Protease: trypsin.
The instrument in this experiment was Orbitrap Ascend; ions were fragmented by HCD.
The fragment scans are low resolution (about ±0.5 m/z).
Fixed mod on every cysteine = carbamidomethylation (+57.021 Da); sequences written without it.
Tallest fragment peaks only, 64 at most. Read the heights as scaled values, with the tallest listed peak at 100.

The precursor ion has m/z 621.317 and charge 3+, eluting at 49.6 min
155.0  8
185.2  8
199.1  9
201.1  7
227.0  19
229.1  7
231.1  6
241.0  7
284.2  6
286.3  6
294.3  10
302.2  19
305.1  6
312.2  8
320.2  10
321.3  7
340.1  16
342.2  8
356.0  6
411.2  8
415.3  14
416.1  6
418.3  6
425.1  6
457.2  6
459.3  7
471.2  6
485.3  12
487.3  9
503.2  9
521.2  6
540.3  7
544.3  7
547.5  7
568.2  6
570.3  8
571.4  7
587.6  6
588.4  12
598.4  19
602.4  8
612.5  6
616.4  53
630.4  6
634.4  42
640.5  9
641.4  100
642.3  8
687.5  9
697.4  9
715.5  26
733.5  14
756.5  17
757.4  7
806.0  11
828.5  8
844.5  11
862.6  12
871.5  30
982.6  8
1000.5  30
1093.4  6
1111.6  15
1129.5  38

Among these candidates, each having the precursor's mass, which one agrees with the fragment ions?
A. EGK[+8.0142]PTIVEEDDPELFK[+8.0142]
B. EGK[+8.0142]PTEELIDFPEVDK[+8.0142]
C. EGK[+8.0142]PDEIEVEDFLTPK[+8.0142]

Best fit: A

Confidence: secure
Explained peaks:
* 155.0 = y1
* 302.2 = y2
* 415.3 = y3
* 544.3 = y4
* 641.4 = y5
* 756.5 = y6
* 871.5 = y7
* 1000.5 = y8
* 1129.5 = y9
* 521.2 = b5
* 634.4 = b6
* 733.5 = b7
* 862.6 = b8
* 284.2 = y2-H2O
* 1111.6 = y9-H2O
* 503.2 = b5-H2O
* 616.4 = b6-H2O
* 844.5 = b8-H2O
* 487.3 = b9-H2O^2
* 602.4 = b11-H2O^2
* 715.5 = b7-H2O or b13-H2O^2
* 642.3 = y5 M+1
* 757.4 = y6 M+1